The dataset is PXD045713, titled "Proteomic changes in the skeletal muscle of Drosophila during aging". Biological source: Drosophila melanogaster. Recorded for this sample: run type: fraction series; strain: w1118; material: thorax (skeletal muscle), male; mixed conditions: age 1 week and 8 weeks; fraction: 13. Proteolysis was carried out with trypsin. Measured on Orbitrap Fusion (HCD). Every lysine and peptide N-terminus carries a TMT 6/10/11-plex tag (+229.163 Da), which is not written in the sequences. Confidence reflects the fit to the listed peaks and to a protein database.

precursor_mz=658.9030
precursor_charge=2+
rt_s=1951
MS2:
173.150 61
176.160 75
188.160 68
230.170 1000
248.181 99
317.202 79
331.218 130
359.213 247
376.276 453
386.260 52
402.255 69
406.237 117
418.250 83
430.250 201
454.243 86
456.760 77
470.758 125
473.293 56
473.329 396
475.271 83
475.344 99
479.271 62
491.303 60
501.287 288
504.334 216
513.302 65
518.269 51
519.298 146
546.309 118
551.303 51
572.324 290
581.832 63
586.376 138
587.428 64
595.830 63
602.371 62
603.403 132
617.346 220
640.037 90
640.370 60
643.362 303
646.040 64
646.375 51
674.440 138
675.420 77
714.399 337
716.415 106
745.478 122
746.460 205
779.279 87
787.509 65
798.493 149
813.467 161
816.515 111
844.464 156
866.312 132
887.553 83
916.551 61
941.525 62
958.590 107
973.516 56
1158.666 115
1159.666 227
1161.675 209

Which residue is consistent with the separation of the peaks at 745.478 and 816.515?
That is a gap of 71.037, so it matches alanine (A) (residue mass 71.037).

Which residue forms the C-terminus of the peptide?
K (lysine).

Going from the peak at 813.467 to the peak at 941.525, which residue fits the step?
The difference is 128.058, which corresponds to glutamine (Q), residue mass 128.059.

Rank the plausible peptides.
EAAAAAVQK
How sure: 0.99
Close rivals: none in contention

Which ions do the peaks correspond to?
m/z 376.276: y1
m/z 504.334: y2
m/z 603.403: y3
m/z 674.440: y4
m/z 745.478: y5
m/z 816.515: y6
m/z 887.553: y7
m/z 958.590: y8
m/z 359.213: b1
m/z 430.250: b2
m/z 501.287: b3
m/z 572.324: b4
m/z 643.362: b5
m/z 714.399: b6
m/z 813.467: b7
m/z 941.525: b8
m/z 586.376: y3-NH3
m/z 331.218: a1
m/z 402.255: a2
m/z 473.293: a3
m/z 230.170: cleaved tag

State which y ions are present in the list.
y1, y2, y3, y4, y5, y6, y7 and y8.